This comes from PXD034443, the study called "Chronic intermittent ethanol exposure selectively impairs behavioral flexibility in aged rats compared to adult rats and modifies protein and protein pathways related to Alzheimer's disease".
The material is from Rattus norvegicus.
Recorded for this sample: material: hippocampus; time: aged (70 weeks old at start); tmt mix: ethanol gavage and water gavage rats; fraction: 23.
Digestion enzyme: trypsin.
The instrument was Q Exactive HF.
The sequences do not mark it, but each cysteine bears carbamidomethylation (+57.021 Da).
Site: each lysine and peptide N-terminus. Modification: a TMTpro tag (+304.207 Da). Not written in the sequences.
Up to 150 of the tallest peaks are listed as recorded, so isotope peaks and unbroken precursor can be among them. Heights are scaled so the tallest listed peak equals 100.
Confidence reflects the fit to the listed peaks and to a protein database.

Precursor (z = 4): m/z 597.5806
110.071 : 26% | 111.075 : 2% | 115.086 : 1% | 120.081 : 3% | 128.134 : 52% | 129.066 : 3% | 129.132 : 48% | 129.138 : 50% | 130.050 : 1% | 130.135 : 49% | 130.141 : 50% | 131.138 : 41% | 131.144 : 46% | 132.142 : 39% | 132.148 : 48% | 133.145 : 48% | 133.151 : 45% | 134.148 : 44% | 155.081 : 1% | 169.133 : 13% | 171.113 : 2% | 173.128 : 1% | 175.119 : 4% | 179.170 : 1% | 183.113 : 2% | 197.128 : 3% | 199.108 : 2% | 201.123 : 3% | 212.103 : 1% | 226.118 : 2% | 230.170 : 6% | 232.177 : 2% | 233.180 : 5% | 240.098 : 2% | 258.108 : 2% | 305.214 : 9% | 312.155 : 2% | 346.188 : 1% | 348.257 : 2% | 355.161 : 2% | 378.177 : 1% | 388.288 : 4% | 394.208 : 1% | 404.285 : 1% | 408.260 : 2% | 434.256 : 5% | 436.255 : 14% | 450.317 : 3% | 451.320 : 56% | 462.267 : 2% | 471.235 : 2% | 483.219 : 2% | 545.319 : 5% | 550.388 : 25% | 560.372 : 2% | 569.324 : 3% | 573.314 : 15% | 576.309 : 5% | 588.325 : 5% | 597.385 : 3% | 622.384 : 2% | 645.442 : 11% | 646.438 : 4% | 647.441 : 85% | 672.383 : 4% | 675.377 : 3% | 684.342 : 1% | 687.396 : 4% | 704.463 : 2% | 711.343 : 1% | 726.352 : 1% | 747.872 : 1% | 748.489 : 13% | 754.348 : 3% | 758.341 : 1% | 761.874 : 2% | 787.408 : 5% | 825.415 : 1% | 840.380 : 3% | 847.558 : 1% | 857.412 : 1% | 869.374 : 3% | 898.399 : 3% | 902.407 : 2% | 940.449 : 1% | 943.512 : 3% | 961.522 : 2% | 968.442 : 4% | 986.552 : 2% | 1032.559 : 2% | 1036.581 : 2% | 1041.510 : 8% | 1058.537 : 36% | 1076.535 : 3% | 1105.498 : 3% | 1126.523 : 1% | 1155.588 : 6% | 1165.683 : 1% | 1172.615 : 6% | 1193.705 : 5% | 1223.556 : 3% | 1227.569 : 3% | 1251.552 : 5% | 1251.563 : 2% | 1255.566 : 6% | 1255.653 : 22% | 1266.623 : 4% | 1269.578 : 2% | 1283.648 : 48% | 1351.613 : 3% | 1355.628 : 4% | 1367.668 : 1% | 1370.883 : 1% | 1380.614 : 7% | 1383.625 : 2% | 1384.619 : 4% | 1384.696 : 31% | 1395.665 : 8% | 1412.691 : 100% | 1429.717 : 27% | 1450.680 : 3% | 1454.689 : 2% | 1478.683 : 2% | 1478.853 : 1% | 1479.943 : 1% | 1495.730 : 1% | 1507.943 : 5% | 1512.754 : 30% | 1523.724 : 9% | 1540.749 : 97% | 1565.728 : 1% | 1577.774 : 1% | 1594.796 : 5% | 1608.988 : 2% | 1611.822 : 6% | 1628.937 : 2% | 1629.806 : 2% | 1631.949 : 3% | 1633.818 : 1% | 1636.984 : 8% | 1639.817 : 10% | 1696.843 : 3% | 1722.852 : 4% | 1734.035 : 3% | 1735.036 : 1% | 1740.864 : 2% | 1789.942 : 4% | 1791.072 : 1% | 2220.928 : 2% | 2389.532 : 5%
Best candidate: MHVDRDPQEQVTPVK
Certainty: 99%
Mods: only the fixed ones
Molecular formula: C91[13C]14H173N25[15N]4O31S
Calculated monoisotopic mass: 2386.2924 Da
Intensity explained: 82%
Bond coverage: 14 of 14
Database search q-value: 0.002
Protein: Inositol 1,4,5-trisphosphate-gated calcium channel ITPR1 (Itpr1, P29994)
Location: 788-802
Species: Rattus norvegicus
Identified fragments: 110.071 Imm-H, 111.075 Imm-H M+1, 128.134 reporter, 129.132 reporter, 129.138 reporter, 130.135 reporter, 130.141 reporter, 131.138 reporter, 131.144 reporter, 132.142 reporter, 132.148 reporter, 133.145 reporter, 133.151 reporter, 134.148 reporter, 169.133 internal-PV-CO, 171.113 internal-TP-CO, 173.128 internal-VT-CO, 183.113 internal-VT-H2O, 197.128 internal-PV, 199.108 internal-TP, 201.123 internal-VT, 226.118 internal-PQ, 240.098 internal-QE-H2O, 258.108 internal-QE, 305.214 intact tag, 355.161 internal-PQE, 394.208 b(4)++, 408.260 a(1), 436.255 b(1), 451.320 y(1), 483.219 internal-PQEQ, 545.319 a(2), 550.388 y(2), 573.314 b(2), 647.441 y(3), 672.383 b(3), 748.489 y(4), 761.874 b(10)-H2O++, 787.408 b(4), 847.558 y(5), 943.512 b(5), 1041.510 b(6)-NH3, 1058.537 b(6), 1155.588 b(7), 1255.653 a(8), 1266.623 b(8)-NH3, 1283.648 b(8), 1384.696 a(9), 1395.665 b(9)-NH3, 1412.691 b(9), 1512.754 a(10), 1523.724 b(10)-NH3, 1540.749 b(10), 1611.822 a(11), 1639.817 b(11), 1722.852 b(12)-H2O, 1740.864 b(12)